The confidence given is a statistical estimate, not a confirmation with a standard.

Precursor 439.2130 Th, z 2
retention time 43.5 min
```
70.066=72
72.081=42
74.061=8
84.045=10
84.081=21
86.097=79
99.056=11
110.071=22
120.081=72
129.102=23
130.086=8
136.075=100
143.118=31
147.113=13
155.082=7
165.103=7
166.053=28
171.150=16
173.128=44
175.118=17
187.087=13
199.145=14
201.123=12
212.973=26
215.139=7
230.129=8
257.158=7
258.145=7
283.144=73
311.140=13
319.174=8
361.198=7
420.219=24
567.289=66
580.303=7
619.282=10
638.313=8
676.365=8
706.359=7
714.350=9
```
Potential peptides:
#1 YFFTGSR	confident, 99%
Modified residues: none
Chemical formula: C42H56N10O11
Monoisotopic mass: 876.4130 Da
Precursor mass error: -1.8 ppm
Share of listed intensity explained: 41%
Bonds covered: 5 of 6
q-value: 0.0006
Source protein: Elongator complex protein 2 (ELP2, E1BEP7)
Position in protein: 684-690
Order not fixed by the main ion series: G5-S6
Assignments: 74.061 immonium T | 120.081 immonium F | 136.075 immonium Y | 175.118 y1+ | 283.144 a2+ | 311.140 b2+ | 319.174 y3+ | 420.219 y4+ | 567.289 y5+ | 714.350 y6+

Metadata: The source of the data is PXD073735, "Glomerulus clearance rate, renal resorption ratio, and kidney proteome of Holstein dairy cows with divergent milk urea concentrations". Source organism: Bos taurus. Sample conditions: strain: German Holstein; material: kidney cortex and medulla; medium: total mixed ration, 15% crude protein. Proteins were cut into peptides with trypsin. Spectra were acquired on Q Exactive HF.